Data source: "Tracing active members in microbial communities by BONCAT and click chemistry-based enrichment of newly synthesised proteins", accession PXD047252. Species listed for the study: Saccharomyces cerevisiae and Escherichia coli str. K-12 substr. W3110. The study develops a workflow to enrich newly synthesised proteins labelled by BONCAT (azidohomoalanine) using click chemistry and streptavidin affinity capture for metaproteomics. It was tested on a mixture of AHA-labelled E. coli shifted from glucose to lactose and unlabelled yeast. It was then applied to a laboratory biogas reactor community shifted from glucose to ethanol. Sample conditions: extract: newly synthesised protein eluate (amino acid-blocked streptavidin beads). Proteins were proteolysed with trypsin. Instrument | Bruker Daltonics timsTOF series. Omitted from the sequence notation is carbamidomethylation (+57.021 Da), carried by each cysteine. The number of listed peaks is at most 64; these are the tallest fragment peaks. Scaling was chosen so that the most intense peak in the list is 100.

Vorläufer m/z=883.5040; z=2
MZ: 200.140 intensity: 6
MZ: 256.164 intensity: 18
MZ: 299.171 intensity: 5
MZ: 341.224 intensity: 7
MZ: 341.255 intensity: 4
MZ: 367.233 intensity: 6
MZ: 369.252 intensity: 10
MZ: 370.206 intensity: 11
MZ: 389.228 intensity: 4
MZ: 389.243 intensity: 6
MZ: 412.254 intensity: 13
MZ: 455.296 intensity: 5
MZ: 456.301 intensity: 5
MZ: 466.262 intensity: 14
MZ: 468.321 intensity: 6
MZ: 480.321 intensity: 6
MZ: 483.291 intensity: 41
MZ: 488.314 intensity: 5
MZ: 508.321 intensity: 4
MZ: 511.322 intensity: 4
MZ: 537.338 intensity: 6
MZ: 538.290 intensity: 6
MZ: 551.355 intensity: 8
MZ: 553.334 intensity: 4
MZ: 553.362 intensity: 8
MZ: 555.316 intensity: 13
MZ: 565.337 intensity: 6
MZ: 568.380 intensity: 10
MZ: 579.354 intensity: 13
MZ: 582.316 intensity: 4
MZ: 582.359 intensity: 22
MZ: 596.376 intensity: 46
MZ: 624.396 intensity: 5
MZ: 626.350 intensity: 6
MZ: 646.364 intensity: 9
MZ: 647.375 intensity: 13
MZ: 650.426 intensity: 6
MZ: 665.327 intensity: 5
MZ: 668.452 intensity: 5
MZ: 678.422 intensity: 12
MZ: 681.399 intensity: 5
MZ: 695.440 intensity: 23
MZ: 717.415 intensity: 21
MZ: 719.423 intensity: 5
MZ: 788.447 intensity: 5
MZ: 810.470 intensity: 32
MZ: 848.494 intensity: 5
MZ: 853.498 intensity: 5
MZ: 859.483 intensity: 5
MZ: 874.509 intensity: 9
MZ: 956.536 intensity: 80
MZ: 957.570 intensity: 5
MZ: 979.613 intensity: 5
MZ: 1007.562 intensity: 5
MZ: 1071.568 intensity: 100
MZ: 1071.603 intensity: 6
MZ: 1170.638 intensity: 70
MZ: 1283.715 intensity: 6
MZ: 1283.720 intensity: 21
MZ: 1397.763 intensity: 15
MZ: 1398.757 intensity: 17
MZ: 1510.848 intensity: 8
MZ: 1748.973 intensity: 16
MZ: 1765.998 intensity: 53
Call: ALAINLVDPAAAGTVIEK
Confidence: almost certain, 99%
PTMs: none | Molecular formula: C79H136N20O25 | Calculated monoisotopic mass: 1764.9985 Da | Precursor mass error: -2.9 ppm | Explained intensity: 73% | Bonds covered: 11 of 17 | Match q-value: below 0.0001 | Taxon: Escherichia coli | Observed mass: 1764.993 Da | Stretches of unproven order: A1-A3, A12-T14, I16-K18
Matched peaks: 389.243 -> y3+, 488.314 -> y4+, 717.415 -> y7+, 788.447 -> y8+, 859.483 -> y9+, 956.536 -> y10+, 1071.568 -> y11+, 1170.638 -> y12+, 1283.720 -> y13+, 1397.763 -> y14+, 1510.848 -> y15+, 256.164 -> b3+, 369.252 -> b4+, 483.291 -> b5+, 596.376 -> b6+, 695.440 -> b7+, 810.470 -> b8+, 466.262 -> b5-NH3+, 579.354 -> b6-NH3+, 678.422 -> b7-NH3+, 341.255 -> a4+, 455.296 -> a5+, 568.380 -> a6+, 874.509 -> precursor-H2O++, 1765.998 -> precursor+, 299.171 -> internal-AIN, 412.254 -> internal-LAIN, 1398.757 -> y14+ 13C